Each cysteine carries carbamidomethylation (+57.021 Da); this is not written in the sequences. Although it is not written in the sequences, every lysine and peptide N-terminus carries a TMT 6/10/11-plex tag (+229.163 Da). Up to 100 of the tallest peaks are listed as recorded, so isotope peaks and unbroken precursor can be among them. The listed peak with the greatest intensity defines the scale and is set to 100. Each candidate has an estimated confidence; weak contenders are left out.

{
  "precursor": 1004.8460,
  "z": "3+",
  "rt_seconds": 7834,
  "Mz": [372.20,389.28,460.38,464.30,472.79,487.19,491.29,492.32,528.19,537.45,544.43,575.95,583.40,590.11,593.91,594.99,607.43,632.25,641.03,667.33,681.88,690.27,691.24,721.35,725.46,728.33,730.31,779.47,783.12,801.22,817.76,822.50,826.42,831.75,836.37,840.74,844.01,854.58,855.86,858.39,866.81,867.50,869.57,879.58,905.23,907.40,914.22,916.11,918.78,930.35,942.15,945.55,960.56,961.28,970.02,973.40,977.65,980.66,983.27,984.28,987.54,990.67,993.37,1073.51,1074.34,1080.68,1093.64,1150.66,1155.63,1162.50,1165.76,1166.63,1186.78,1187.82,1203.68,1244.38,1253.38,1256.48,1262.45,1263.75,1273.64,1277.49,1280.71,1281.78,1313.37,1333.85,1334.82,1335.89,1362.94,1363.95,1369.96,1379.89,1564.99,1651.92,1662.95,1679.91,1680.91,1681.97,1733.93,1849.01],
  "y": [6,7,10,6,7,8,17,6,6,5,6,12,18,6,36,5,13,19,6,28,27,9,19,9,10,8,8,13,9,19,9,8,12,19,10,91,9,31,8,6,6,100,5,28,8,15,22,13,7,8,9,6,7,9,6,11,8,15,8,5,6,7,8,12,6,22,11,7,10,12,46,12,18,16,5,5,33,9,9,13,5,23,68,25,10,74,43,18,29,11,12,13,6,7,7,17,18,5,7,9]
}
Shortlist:
1. AATAWAGSQLFPQQATM(+15.99)QGTNFALTR - 99%
Calculated mass: 3011.5126 Da
Mass error: +1.2 ppm
Matched intensity: 36%
Bonds covered: 16 of 25
Order not fixed by the main ion series: A1-A4, A6-G7, P12-Q13, A15-T16, M17-Q18, L24-R26
Matched peaks:
389.28 → y3+
460.38 → y4+
544.43 → b4+
593.91 → b10++
607.43 → y5+
721.35 → y6+
728.33 → y13++
730.31 → b5+
783.12 → y14-H2O++
822.50 → y7+
831.75 → y15-H2O++
840.74 → y15++
844.01 → b14++
858.39 → b7+
879.58 → y8+
905.23 → y16-H2O++
914.22 → y16++
930.35 → b16++
945.55 → b8+
990.67 → y9-NH3+
1073.51 → b9+
1074.34 → b9+ isotope
1186.78 → b10+
1187.82 → b10+ isotope
1203.68 → b21++
1277.49 → b22++
1333.85 → b11+
1334.82 → b11+ isotope
1662.95 → y15-NH3+
1679.91 → y15+
1680.91 → y15+ isotope

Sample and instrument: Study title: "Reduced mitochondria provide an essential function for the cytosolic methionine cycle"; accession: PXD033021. Organism of origin: Paratrimastix pyriformis. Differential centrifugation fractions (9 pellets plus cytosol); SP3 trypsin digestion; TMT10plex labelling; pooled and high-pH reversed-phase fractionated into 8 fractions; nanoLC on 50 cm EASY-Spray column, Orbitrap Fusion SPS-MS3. Sample details: material: cells; tmt channels: differential centrifugation subcellular fractions (LOPIT). The peptides come from proteins digested with trypsin. Mass spectrometer: Orbitrap Fusion. Fragmentation method: CID. Fragments were measured at unit resolution, so match them within 0.5 m/z.